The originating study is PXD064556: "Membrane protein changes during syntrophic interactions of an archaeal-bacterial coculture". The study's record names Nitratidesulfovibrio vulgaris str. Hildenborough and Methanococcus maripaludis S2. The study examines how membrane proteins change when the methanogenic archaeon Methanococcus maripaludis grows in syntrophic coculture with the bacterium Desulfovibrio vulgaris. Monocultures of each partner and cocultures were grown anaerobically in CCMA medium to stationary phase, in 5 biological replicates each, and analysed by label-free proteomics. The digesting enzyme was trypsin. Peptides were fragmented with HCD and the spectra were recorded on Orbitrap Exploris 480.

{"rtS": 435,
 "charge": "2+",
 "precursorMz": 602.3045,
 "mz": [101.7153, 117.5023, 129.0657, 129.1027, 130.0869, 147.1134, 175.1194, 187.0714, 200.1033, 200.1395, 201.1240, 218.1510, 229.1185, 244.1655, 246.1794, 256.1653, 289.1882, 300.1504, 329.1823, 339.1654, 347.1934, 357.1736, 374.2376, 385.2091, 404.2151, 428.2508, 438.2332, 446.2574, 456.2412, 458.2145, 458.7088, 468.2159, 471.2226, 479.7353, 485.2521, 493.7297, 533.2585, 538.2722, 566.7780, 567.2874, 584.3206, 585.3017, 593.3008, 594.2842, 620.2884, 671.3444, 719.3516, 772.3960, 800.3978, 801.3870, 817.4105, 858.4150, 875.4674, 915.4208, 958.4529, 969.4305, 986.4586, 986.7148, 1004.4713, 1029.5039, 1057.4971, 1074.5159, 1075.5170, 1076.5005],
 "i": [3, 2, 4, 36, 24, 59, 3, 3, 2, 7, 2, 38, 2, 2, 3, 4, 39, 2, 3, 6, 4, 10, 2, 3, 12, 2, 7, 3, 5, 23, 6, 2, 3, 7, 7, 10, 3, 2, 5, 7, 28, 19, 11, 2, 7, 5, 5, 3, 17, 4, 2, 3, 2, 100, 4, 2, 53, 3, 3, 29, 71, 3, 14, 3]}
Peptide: AGAERVSEDAAK (very strong)
Molecular formula: C48H82N16O20; Intensity explained: 84%; Bond coverage: 11 of 11; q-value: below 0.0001; Protein match: Archaeal histone A (HMmA, Q6M085); Species: Methanococcus maripaludis
Labelled peaks:
147.11: y1 +K
218.15: y2 +A
289.19: y3 +A
404.22: y4 +D
533.26: y5 +E
620.29: y6 +S
719.35: y7 +V
875.47: y8 +R
438.23: y8²⁺
1075.52: y10 +AE
538.27: y10²⁺
566.78: y11²⁺ +G
129.07: b2 +AG
200.10: b3 +A
485.25: b5 +ER
584.32: b6 +V
671.34: b7 +S
800.40: b8 +E
915.42: b9 +D
458.21: b9²⁺
986.46: b10 +A
493.73: b10²⁺
1057.50: b11 +A
129.10: y1-H2O
130.09: y1-NH3
200.14: y2-H2O
201.12: y2-NH3
858.42: y8-NH3
468.22: b5-NH3
567.29: b6-NH3
969.43: b10-NH3
772.40: a8
1029.50: a11
593.30: precursor-H2O²⁺
187.07: internal DA